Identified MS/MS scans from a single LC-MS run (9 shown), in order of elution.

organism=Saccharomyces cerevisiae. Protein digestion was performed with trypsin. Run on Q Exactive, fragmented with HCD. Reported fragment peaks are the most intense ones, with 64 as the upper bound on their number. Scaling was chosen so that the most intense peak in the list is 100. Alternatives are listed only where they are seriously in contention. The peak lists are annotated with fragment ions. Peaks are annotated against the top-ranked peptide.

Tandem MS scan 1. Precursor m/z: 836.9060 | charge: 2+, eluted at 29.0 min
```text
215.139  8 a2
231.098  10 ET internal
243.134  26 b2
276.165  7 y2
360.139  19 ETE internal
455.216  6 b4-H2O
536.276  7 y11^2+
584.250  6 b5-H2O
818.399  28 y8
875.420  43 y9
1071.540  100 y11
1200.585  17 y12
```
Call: IETEEPVGPSTGAETR - high, 90%
Share of listed intensity explained: 100% | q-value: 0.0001 | Residues whose order the peaks leave open: I1-E2, T3-E4, P6-V7, P9-E14, T15-R16

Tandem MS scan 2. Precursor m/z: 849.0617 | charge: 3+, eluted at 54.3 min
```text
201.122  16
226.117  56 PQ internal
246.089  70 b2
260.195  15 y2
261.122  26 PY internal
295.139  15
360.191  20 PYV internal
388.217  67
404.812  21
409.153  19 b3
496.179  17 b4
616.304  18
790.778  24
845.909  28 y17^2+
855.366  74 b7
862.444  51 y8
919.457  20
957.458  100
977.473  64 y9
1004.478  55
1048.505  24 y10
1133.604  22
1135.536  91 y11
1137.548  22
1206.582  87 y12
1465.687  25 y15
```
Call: MNYSPYVPQSTAASADGDESTILK - high, 90%
Share of listed intensity explained: 64% | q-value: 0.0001 | Residues whose order the peaks leave open: M1-N2, P5-V7, P8-Q9, S10-A12, G17-I22, L23-K24

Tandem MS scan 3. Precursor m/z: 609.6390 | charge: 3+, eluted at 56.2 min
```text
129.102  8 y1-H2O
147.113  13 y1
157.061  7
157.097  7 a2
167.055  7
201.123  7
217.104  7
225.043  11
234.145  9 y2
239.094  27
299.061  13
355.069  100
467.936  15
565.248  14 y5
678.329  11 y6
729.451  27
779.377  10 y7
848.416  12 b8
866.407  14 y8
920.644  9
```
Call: SPSSFKDVISTITDDSK - high, 90%
Share of listed intensity explained: 30% | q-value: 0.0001 | Residues whose order the peaks leave open: S1-V8, T13-D15

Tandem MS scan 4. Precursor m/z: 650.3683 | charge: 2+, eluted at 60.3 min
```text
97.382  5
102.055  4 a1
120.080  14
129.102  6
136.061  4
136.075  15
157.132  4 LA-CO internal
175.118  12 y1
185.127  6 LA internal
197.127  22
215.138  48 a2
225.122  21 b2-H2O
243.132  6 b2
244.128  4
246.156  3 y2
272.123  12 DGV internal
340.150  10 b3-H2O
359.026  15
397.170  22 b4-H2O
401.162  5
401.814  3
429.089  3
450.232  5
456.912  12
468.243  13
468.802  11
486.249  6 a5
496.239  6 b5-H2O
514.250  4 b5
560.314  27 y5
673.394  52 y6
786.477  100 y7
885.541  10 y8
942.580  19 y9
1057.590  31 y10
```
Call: ELDGVILNSLAR - very high, 99%
Share of listed intensity explained: 75% | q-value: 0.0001 | Residues whose order the peaks leave open: E1-L2, N8-L10

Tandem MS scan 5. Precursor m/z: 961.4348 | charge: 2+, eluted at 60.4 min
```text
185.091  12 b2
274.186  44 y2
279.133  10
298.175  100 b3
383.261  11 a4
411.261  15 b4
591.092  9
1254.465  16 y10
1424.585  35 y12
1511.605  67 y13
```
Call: SPLISGIDDEDFDEDVR - high, 90%
Share of listed intensity explained: 94% | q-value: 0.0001 | Residues whose order the peaks leave open: S1-P2, G6-I7, D8-D15, V16-R17

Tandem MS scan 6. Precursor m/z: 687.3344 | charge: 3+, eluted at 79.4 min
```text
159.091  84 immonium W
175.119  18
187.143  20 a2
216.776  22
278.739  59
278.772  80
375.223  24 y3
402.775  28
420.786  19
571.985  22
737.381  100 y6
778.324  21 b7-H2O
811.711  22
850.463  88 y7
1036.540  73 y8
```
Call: ITSDYESVEWLNTFLDK - high, 90%
Share of listed intensity explained: 60% | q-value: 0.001 | Residues whose order the peaks leave open: I1-E9, N12-F14, L15-K17

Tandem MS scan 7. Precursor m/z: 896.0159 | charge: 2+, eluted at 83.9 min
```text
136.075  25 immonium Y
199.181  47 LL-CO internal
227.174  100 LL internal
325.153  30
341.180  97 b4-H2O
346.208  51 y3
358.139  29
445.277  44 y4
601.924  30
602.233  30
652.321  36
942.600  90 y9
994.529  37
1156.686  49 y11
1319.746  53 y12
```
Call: SALSLYDVSLALLVAQK - high, 90%
Share of listed intensity explained: 74% | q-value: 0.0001 | Residues whose order the peaks leave open: S1-L5, D7-V8, S9-L13, A15-K17

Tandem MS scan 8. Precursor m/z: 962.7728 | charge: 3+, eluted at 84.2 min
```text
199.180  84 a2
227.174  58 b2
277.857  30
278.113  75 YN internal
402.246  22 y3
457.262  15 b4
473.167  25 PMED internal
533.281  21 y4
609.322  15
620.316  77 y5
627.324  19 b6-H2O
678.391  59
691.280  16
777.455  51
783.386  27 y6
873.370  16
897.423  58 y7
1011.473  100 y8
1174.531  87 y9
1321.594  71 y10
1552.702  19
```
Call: LIETSTPMEDFATEFYNNYSMQVR - high, 90%
Share of listed intensity explained: 78% | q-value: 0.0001 | Residues whose order the peaks leave open: E3-T4, S5-E14, Q22-R24

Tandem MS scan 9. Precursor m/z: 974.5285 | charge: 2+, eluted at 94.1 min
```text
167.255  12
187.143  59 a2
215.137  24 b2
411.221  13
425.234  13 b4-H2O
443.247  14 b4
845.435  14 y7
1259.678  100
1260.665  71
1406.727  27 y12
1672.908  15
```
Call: TILDVFPGFLLDEPMLK - high, 90%
Share of listed intensity explained: 42% | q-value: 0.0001 | Residues whose order the peaks leave open: T1-I2, L3-D4, F6-L10, L11-K17